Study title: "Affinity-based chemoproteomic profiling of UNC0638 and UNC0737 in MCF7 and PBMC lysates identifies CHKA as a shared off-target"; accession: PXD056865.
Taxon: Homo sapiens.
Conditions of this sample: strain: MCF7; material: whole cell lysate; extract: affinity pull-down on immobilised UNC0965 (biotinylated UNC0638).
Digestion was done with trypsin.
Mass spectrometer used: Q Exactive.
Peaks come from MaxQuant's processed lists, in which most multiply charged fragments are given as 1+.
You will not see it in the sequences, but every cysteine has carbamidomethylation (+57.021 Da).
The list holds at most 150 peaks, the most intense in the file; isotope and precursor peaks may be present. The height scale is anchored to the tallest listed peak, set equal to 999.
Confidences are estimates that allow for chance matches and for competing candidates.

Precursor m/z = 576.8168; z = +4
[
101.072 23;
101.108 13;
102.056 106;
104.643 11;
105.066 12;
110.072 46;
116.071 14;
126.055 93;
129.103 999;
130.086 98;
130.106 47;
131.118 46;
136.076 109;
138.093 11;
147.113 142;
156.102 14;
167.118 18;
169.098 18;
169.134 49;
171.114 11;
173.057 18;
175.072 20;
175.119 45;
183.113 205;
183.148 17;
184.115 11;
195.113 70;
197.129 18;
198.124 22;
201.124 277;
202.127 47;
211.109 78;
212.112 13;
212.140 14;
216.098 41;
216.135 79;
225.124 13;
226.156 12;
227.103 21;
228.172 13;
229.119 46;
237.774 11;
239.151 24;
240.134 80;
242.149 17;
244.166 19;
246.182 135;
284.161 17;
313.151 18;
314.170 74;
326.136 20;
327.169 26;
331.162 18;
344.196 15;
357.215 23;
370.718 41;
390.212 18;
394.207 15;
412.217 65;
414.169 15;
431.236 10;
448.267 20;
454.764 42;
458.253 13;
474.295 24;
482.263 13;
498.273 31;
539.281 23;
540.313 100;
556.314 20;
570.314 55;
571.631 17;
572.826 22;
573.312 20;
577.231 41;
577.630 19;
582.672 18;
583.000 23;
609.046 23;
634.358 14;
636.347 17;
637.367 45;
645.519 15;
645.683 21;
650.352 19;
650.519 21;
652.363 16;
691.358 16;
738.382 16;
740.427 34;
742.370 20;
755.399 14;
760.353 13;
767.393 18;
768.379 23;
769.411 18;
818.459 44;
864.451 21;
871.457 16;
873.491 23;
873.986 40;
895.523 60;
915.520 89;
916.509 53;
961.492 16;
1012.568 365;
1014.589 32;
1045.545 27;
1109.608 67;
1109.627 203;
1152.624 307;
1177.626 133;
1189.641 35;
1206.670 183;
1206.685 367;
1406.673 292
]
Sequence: EVDSKPVSQKPPPPSEKVEVK, 0.99
Calculated mass: 2303.2373 Da
Matched intensity: 57%
Bond coverage: 11 of 20
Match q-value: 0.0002
Organism: Homo sapiens
Precursor neutral mass: 2303.238 Da
Order not fixed by the main ion series: E1-V2, D3-K5, P6-V7, S8-K10, S15-K17, V18-E19
Identified fragments: 129.103 y1-H2O, 1012.568 y9, 1152.624 precursor^2+, 201.124 a2, 1109.627 y10, 1206.670 y11, 147.113 y1, 246.182 y2, 1177.626 b11-H2O, 102.056 a1, 540.313 int(PVSQK), 130.086 y1-NH3, 915.520 y8, 211.109 b2-H2O, 412.217 int(PVSQ), 130.106 y1-H2O iso1, 202.127 a2 iso1, 229.119 b2, 637.367 int(PVSQKP), 818.459 y7, 873.986 y16^2+ iso1, 1189.641 y11-NH3, 498.273 y9-NH3^2+, 474.295 y4, 357.215 y3-H2O, 101.072 immonium Q, 539.281 int(PPSEK), 873.491 y16^2+, 326.136 b3-H2O, 313.151 int(DSK-H2O), 331.162 int(DSK), 582.672 y16^3+, 284.161 int(PVS), 738.382 b7-NH3, 344.196 int(SQK), 755.399 b7, 458.253 y8^2+, 101.108 immonium K, 212.112 b2-H2O iso1, 228.172 y2-H2O